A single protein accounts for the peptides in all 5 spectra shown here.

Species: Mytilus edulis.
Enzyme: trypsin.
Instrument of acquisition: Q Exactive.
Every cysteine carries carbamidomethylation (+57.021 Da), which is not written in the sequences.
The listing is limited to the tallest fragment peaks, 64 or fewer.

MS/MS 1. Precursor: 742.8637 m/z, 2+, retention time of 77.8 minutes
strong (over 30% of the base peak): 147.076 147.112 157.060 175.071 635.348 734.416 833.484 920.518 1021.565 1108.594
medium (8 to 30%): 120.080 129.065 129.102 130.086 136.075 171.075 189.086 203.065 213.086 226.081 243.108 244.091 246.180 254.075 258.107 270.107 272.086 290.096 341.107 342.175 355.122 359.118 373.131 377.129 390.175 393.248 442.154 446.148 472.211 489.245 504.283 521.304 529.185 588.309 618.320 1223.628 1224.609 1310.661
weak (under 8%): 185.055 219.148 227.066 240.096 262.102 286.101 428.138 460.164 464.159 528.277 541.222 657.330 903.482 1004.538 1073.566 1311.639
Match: SSSDSTSVVNQFVK
Estimated probability: 99%
Peak identities:
  734.416 y6
  920.518 y8
  635.348 y5
  175.071 b2
  833.484 y7
  1021.565 y9
  147.076 a2
  157.060 b2-18
  147.112 y1
  1108.594 y10
  393.248 y3
  129.102 y1-18
  203.065 internal-SD
  244.091 b3-18
  290.096 internal-SSD
  390.175 internal-NQF
  120.080 imm(F)
  272.086 internal-SSD-18
  377.129 b4
  243.108 internal-NQ
  489.245 internal-VNQF
  1310.661 y12
  359.118 b4-18
  521.304 y4
  130.086 y1-17
  1223.628 y11
  171.075 internal-ST-18
  342.175 internal-VNQ
  246.180 y2
  504.283 y4-17
  618.320 y5-17
  446.148 b5-18
  189.086 internal-ST
  185.055 internal-SD-18
  464.159 b5
  262.102 b3
  1004.538 y9-17
  903.482 y8-17

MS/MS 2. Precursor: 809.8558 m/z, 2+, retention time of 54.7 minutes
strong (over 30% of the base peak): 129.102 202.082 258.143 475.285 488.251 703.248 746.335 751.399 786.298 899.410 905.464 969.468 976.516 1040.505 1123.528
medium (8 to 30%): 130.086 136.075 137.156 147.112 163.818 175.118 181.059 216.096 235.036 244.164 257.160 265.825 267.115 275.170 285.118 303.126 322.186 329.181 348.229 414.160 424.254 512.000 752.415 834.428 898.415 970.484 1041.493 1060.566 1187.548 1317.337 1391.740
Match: SNTEM[+15.9949]AAM[+15.9949]FESIQK
Estimated probability: 99%
Peak identities:
  202.082 b2
  129.102 y1-18
  905.464 y8-64
  475.285 y4
  258.143 y2-17
  969.468 y8
  1040.505 y9
  751.399 y6
  275.170 y2
  285.118 b3-18
  303.126 b3
  1187.548 y10
  414.160 b4-18
  834.428 y7-64
  257.160 y2-18
  147.112 y1
  329.181 internal-SIQ
  130.086 y1-17

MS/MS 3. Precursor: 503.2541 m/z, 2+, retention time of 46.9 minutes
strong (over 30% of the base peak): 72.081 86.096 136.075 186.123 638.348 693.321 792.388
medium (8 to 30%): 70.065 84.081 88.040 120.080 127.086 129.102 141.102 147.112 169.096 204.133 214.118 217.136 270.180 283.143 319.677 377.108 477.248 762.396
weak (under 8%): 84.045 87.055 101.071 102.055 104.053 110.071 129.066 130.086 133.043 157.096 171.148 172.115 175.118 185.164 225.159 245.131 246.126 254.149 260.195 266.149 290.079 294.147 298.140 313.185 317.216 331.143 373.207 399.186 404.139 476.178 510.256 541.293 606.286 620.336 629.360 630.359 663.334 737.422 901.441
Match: NVVSECLGK
Estimated probability: 99%
Peak identities:
  186.123 a2
  86.096 imm(L/I)
  72.081 imm(V)
  792.388 y7
  693.321 y6
  214.118 b2
  129.102 y1-18
  477.248 y4
  204.133 y2
  147.112 y1
  377.108 internal-SEC
  84.081 imm(K-17)
  317.216 y3
  133.043 imm(C(cam))
  130.086 y1-17
  87.055 a1
  606.286 y5
  476.178 internal-VSEC
  313.185 b3
  102.055 imm(E)
  84.045 imm(E-18)
  290.079 internal-EC
  331.143 internal-CLG
Likely also present: GVIVPPAPEK, charge 2, m/z 503.80; its peaks: b2 157.096, b3 270.180, y3 373.207, y5 541.293, y6 638.348

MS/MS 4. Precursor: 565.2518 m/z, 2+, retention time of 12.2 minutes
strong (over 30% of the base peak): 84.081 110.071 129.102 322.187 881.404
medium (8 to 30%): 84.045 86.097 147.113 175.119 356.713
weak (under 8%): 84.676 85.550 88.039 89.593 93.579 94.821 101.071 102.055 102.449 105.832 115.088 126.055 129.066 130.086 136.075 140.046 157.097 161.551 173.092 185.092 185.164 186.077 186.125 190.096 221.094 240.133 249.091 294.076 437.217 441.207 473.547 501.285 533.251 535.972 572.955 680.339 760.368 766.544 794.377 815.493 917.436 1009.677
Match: M[+15.9949]TSNDKDFR
Estimated probability: 99%
Peak identities:
  322.187 y2
  84.081 imm(K-17)
  881.404 y7
  175.119 y1
  680.339 y5
  185.092 b2-64
  794.377 y6
  441.207 y7(2+)
  249.091 b2
  533.251 parent-64(2+)
  221.094 a2
  437.217 y3
  88.039 imm(D)

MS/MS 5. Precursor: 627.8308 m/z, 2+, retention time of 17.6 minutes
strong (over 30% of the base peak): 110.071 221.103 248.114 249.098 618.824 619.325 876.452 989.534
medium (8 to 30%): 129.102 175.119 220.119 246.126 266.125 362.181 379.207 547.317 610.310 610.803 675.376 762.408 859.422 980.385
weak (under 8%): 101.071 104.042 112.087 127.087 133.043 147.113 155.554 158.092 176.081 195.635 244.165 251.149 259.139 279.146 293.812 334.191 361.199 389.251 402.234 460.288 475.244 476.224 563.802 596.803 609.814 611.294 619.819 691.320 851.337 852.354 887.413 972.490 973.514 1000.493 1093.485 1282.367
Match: QHLNSQSALTR
Estimated probability: 99%
Peak identities:
  249.098 b2-17
  989.534 y9
  876.452 y8
  248.114 b2-18
  619.325 parent-17(2+)
  618.824 parent-18(2+)
  110.071 imm(H)
  762.408 y7
  175.119 y1
  266.125 b2
  379.207 b3
  675.376 y6
  547.317 y5
  859.422 y8-17
  362.181 b3-17
  476.224 b4-17
  251.149 internal-HL
  563.802 y10(2+)
  361.199 b3-18
  259.139 y2-17
  389.251 y3
  158.092 y1-17
  112.087 imm(R-17)
  101.071 a1
  691.320 b6-17
  460.288 y4
  475.244 b4-18

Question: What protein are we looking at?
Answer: CAND1 (MEDL_44298, A0A8S3TDR3).

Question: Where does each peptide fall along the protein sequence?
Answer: MTSNDKDFR (15-23), SSSDSTSVVNQFVK (813-826), NVVSECLGK (957-965), QHLNSQSALTR (980-990), SNTEMAAMFESIQK (1212-1225).

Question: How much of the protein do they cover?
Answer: 57/1240 residues (5%).